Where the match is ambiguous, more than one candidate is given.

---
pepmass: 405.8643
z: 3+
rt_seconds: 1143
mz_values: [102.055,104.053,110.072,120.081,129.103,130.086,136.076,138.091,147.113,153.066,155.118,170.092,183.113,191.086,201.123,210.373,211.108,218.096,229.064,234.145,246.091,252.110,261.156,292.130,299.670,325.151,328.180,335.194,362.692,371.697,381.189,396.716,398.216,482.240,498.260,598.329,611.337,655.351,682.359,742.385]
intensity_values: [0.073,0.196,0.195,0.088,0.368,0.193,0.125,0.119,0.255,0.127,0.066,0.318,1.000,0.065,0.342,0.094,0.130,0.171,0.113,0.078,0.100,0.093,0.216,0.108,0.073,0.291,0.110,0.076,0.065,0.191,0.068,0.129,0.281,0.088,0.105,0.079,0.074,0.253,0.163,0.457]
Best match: EVNMSGSIHNK (99%)
Chemical formula: C49H82N16O18S; Cleavages seen: 6 of 10; Measured neutral mass: 1214.571 Da; Order not shown by the fragments: E1-M4, S7-I8
Fragment matches: 742.385 (y7), 129.103 (y1-18), 201.123 (a2), 325.151 (b3-18), 398.216 (y3), 147.113 (y1), 655.351 (y6), 261.156 (y2), 104.053 (imm(M)), 110.072 (imm(H)), 130.086 (y1-17), 371.697 (y7(2+)), 218.096 (internal NM-28), 211.108 (b2-18), 328.180 (y6(2+)), 246.091 (internal NM), 252.110 (internal HN), 598.329 (y5), 102.055 (a1), 299.670 (y5(2+)), 381.189 (y3-17), 362.692 (y7-18(2+))

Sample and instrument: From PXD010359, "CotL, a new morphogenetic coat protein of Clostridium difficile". The analysed material came from Clostridioides difficile 630. Conditions of this sample: strain: 630; material: spores; extract: total spore proteins, urea 8 M. Proteolysis: trypsin. MS instrument: Q Exactive HF | fragmentation: HCD.